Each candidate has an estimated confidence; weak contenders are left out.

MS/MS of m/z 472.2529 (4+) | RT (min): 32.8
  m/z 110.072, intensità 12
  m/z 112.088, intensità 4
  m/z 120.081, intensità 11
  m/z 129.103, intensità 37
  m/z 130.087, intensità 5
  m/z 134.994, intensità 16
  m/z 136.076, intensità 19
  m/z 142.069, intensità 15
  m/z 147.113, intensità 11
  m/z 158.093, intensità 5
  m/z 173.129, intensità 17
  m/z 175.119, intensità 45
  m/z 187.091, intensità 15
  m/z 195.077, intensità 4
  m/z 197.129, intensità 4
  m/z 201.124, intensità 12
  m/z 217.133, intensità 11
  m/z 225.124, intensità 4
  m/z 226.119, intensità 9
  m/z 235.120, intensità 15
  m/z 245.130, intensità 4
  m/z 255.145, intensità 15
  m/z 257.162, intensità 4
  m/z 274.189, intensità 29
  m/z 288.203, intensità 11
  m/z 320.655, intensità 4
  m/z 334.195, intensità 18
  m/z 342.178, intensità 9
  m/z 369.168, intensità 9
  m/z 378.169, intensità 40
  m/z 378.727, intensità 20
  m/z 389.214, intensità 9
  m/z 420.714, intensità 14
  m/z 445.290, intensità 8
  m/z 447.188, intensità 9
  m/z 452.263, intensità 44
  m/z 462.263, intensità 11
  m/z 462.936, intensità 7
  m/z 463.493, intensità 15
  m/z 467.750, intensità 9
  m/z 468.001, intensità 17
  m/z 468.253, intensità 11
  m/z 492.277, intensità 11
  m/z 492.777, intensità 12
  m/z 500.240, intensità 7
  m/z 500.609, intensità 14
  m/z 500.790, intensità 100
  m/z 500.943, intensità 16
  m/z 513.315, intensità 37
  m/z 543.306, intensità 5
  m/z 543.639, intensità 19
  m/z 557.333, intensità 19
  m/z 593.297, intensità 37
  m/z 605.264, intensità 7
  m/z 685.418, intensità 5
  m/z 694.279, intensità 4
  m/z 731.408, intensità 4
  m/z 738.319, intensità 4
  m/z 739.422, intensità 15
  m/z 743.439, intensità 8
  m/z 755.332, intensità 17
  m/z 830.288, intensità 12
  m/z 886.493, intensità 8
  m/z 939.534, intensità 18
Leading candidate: EEKDRDLPFSRPQLR
Est. probability: 99%
Mods: none | Molecular formula: C81H132N26O26 | Protein match: Probable fibrosin-1 (FBRS, Q9HAH7) | Protein positions: 265-279 | Neutral mass: 1884.982 Da | Stretches of unproven order: R5-D6, S10-R11, P12-Q13
Peak identities:
  m/z 110.072, intensità 12 ?
  m/z 112.088, intensità 4 imm R-NH3
  m/z 120.081, intensità 11 imm F
  m/z 129.103, intensità 37 ?
  m/z 130.087, intensità 5 ?
  m/z 134.994, intensità 16 ?
  m/z 136.076, intensità 19 ?
  m/z 142.069, intensità 15 ?
  m/z 147.113, intensità 11 ?
  m/z 158.093, intensità 5 y1-NH3
  m/z 173.129, intensità 17 ?
  m/z 175.119, intensità 45 y1
  m/z 187.091, intensità 15 ?
  m/z 195.077, intensità 4 ?
  m/z 197.129, intensità 4 ?
  m/z 201.124, intensità 12 ?
  m/z 217.133, intensità 11 internal PF-CO
  m/z 225.124, intensità 4 ?
  m/z 226.119, intensità 9 internal PQ
  m/z 235.120, intensità 15 ?
  m/z 245.130, intensità 4 internal PF
  m/z 255.145, intensità 15 ?
  m/z 257.162, intensità 4 y4^2+
  m/z 274.189, intensità 29 ?
  m/z 288.203, intensità 11 y2
  m/z 320.655, intensità 4 b5-H2O^2+
  m/z 334.195, intensità 18 y8^3+
  m/z 342.178, intensità 9 ?
  m/z 369.168, intensità 9 ?
  m/z 378.169, intensità 40 b6-H2O^2+
  m/z 378.727, intensità 20 y6^2+
  m/z 389.214, intensità 9 ?
  m/z 420.714, intensità 14 ?
  m/z 445.290, intensità 8 ?
  m/z 447.188, intensità 9 ?
  m/z 452.263, intensità 44 y7^2+
  m/z 462.263, intensità 11 y11^3+
  m/z 462.936, intensità 7 ?
  m/z 463.493, intensità 15 ?
  m/z 467.750, intensità 9 parent-H2O^4+
  m/z 468.001, intensità 17 parent-NH3^4+
  m/z 468.253, intensità 11 parent-NH3^4+ M+1
  m/z 492.277, intensità 11 y8-NH3^2+
  m/z 492.777, intensità 12 y8-NH3^2+ M+1
  m/z 500.240, intensità 7 ?
  m/z 500.609, intensità 14 y12^3+
  m/z 500.790, intensità 100 y8^2+
  m/z 500.943, intensità 16 y12^3+ M+1
  m/z 513.315, intensità 37 y4
  m/z 543.306, intensità 5 y13^3+
  m/z 543.639, intensità 19 ?
  m/z 557.333, intensità 19 y9^2+
  m/z 593.297, intensità 37 ?
  m/z 605.264, intensità 7 ?
  m/z 685.418, intensità 5 ?
  m/z 694.279, intensità 4 ?
  m/z 731.408, intensità 4 ?
  m/z 738.319, intensità 4 ?
  m/z 739.422, intensità 15 y6-NH3
  m/z 743.439, intensità 8 ?
  m/z 755.332, intensità 17 b6-H2O
  m/z 830.288, intensità 12 ?
  m/z 886.493, intensità 8 y7-NH3
  m/z 939.534, intensità 18 ?

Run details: The sample was obtained from Homo sapiens. Enzyme: trypsin. Fragmentation type: HCD.